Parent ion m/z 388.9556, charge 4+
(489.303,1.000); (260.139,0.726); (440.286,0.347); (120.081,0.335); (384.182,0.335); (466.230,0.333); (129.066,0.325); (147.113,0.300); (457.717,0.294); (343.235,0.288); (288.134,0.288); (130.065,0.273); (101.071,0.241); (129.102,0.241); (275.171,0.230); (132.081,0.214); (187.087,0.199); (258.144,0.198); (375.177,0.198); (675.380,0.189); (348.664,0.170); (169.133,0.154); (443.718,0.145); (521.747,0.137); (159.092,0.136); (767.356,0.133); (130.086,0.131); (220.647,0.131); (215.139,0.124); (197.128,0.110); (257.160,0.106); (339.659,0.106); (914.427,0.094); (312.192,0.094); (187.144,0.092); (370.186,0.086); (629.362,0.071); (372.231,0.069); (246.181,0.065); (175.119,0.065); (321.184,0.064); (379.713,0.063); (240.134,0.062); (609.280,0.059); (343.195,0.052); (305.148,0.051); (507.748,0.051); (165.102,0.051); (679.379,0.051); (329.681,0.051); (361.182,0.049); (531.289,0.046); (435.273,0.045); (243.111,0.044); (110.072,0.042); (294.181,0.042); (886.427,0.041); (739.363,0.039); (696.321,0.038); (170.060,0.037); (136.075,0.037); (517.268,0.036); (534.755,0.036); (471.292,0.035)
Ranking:
#1 WREHSAFQAPPVK [very strong, 99%]
PTMs: none | Chemical formula: C72H105N21O18 | Error: -0.9 ppm | Share of listed intensity explained: 40% | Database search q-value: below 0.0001 | Protein match: Translocating chain-associated membrane protein 1 (Tram1, Q91V04) | Location: 323-335 | Species: Mus musculus | Neutral mass: 1551.793 Da
Assigned peaks:
mz,ion
440.286,y4
120.081,immonium F
384.182,b6++
147.113,y1
457.717,b7++
343.235,y3
101.071,immonium Q
129.102,y1-H2O
375.177,b6-H2O++
348.664,b5++
521.747,b8++
159.092,immonium W
767.356,b6
130.086,y1-NH3
220.647,y4++
339.659,b5-H2O++
914.427,b7
246.181,y2
305.148,b4++
110.072,immonium H
294.181,internal-PPV
886.427,a7
739.363,a6
696.321,b5

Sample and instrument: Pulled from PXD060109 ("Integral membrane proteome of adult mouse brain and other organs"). Taxonomy: Mus musculus. Sample details: genotype: wild type; material: spleen; extract: integral membrane fraction (carbonate-extracted); time: adult. Proteins were subjected to digestion with trypsin.